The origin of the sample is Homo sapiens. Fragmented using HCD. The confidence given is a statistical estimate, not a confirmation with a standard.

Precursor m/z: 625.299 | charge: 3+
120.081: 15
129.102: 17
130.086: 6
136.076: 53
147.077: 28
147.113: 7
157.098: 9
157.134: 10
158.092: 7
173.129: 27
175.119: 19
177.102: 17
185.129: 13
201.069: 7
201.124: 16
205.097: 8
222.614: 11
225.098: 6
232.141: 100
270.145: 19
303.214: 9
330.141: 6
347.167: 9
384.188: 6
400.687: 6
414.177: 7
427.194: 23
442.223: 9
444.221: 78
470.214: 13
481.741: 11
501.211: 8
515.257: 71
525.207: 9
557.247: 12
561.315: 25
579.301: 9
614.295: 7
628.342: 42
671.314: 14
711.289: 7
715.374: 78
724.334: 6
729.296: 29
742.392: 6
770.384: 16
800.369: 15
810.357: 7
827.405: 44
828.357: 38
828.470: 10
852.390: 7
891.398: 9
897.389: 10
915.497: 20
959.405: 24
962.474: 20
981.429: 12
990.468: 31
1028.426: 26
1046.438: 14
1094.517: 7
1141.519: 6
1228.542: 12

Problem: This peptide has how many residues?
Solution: Number of residues: 19.

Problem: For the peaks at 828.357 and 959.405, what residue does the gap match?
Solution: The spacing comes out at 131.048. That corresponds to methionine (M), residue mass 131.040.

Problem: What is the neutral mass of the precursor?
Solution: Mass (neutral) 1872.875 Da, computed as (m/z − 1.00728) × 3.

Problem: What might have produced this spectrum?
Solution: GFAGHSGDVMSLSLAPDGR (99%)

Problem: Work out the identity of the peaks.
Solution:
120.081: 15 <F immonium>
129.102: 17 <?>
130.086: 6 <?>
136.076: 53 <?>
147.077: 28 <?>
147.113: 7 <?>
157.098: 9 <?>
157.134: 10 <LA-28 internal>
158.092: 7 <y1-17>
173.129: 27 <SL-28 internal>
175.119: 19 <y1>
177.102: 17 <a2>
185.129: 13 <LA internal>
201.069: 7 <?>
201.124: 16 <SL internal>
205.097: 8 <b2>
222.614: 11 <y4^2>
225.098: 6 <HS internal>
232.141: 100 <y2>
270.145: 19 <?>
303.214: 9 <?>
330.141: 6 <y3-17>
347.167: 9 <y3>
384.188: 6 <?>
400.687: 6 <?>
414.177: 7 <?>
427.194: 23 <y4-17>
442.223: 9 <a5>
444.221: 78 <y4>
470.214: 13 <b5>
481.741: 11 <?>
501.211: 8 <?>
515.257: 71 <y5>
525.207: 9 <?>
557.247: 12 <b6>
561.315: 25 <?>
579.301: 9 <?>
614.295: 7 <?>
628.342: 42 <y6>
671.314: 14 <b14-18^2>
711.289: 7 <b8-18>
715.374: 78 <y7>
724.334: 6 <?>
729.296: 29 <b8>
742.392: 6 <?>
770.384: 16 <?>
800.369: 15 <a9>
810.357: 7 <b9-18>
827.405: 44 <?>
828.357: 38 <b9>
828.470: 10 <?>
852.390: 7 <?>
891.398: 9 <?>
897.389: 10 <?>
915.497: 20 <y9>
959.405: 24 <b10>
962.474: 20 <?>
981.429: 12 <?>
990.468: 31 <?>
1028.426: 26 <b11-18>
1046.438: 14 <b11>
1094.517: 7 <?>
1141.519: 6 <b12-18>
1228.542: 12 <b13-18>

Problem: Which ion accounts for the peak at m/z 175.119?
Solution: m/z 175.119 is assigned as y1, that is, the last residue (R), charge 1+.

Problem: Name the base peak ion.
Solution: The peak at m/z 232.141 is the ion y2, which here means the last 2 residues (GR), charge 1+.

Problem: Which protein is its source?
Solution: Guanine nucleotide-binding protein G(I)/G(S)/G(T) subunit beta-2 (GNB2, P62879), residues 179 to 197.